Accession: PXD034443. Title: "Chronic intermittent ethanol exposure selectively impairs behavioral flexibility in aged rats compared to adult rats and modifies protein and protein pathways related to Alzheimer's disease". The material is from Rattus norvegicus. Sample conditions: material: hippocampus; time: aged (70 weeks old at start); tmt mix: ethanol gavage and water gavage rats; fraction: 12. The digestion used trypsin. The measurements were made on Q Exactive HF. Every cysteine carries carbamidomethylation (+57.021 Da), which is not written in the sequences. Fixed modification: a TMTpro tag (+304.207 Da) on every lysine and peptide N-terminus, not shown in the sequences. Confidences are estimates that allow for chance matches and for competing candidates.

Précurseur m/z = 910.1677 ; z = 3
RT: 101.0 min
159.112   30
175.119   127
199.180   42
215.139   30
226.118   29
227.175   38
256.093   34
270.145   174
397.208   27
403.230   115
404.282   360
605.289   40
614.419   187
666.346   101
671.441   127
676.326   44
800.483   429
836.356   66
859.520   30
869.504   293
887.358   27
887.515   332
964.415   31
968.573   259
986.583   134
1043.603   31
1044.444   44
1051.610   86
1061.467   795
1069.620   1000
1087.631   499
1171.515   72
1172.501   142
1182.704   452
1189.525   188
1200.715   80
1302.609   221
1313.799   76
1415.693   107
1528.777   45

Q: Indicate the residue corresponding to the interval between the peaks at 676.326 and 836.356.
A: Gap 160.030: cysteine (C) with carbamidomethylation, residue mass 160.031.

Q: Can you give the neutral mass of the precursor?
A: Neutral mass: 2727.481 Da; formula: (m/z − 1.00728) × 3.

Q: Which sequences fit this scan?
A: VPLGESVTLLLIQPQCASDLDR
Match probability: 99%

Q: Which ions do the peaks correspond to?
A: 175.12: y1, 199.18: int(LL-CO), 215.14: int(TL), 226.12: int(QP), 227.18: int(LL), 397.21: int(PLGE), 403.23: y3, 404.28: b1, 605.29: y5, 614.42: b3, 671.44: b4, 676.33: y6, 800.48: b5, 836.36: y7, 859.52: a6, 869.50: b6-H2O, 887.52: b6, 964.42: y8, 968.57: b7-H2O, 986.58: b7, 1044.44: y9-NH3, 1061.47: y9, 1069.62: b8-H2O, 1087.63: b8, 1171.52: y10-H2O, 1172.50: y10-NH3, 1182.70: b9-H2O, 1189.53: y10, 1200.72: b9, 1302.61: y11, 1313.80: b10, 1415.69: y12, 1528.78: y13

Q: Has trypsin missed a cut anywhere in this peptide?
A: No.

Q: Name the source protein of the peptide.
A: Angiotensinogen (Agt, P01015), residues 325 to 346.